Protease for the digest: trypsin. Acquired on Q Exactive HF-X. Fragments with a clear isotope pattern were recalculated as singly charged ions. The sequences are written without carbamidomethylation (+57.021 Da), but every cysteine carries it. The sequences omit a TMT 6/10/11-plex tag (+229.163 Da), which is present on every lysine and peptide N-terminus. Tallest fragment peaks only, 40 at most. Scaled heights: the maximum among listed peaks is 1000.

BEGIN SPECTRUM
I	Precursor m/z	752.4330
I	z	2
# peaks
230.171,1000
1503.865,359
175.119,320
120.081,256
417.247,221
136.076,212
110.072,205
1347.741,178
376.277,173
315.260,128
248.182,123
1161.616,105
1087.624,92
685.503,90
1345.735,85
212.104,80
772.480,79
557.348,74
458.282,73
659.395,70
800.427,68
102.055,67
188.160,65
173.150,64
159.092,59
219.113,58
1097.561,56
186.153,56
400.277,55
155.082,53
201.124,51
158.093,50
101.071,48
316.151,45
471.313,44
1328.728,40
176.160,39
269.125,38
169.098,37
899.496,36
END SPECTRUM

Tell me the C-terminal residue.
Arginine (R)

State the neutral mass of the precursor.
1502.851 Da [(m/z − 1.00728) × 2].

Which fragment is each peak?
y1 175.119, y3 417.247, y11 1161.616, b2 400.277, b3 471.313, b5 659.395, b6 772.480, b9 1087.624, y1-NH3 158.093, a1 315.260, parent 1503.865, LSD internal 316.151, imm E 102.055, tag ion 230.171

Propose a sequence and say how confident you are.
{"IGASTLLSDIER": 0.99}